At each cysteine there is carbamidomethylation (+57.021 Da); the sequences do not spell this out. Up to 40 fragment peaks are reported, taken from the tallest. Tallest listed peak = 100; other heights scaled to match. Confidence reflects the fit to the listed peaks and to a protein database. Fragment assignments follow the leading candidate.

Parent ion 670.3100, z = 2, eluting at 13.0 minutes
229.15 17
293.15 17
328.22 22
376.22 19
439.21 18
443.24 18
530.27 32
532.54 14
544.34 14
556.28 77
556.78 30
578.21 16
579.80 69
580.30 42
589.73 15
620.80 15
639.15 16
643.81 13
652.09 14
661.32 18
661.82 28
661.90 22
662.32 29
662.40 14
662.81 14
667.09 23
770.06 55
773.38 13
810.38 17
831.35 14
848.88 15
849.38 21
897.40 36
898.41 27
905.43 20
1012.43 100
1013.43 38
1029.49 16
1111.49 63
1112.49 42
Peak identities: y3 +QEY 439.21 | y6 +SRQ 810.38 | y7 +S 897.40 | y8 +D 1012.43 | y9 +V 1111.49 | y9^2 556.28 | y10^2 +E 620.80 | b2 +VE 229.15 | b3 +V 328.22 | b4 +D 443.24 | b5 +S 530.27 | b7 +SR 773.38 | b9 +QQ 1029.49 | b10^2 +E 579.80 | y2-H2O 293.15 | parent-H2O^2 661.32 | y8 iso1 1013.43 | y9 iso1 1112.49
Sequence: VEVDSSRQQEY, probability 99%
PTMs: none
Monoisotopic mass: 1338.6052 Da
Intensity explained: 57%
Source protein: Lamin-B2 (LMNB2, Q03252)
Protein positions: 242-252
Species: Homo sapiens
Neutral mass: 1338.605 Da
Stretches of unproven order: S6-R7

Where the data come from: The material is from Homo sapiens. Recorded for this sample: material: neural retina; clinical group: healthy (no visual impairment). Proteins were proteolysed with chymotrypsin. Which instrument? timsTOF Pro 2. MS2 resolution: low (0.5 m/z tolerance).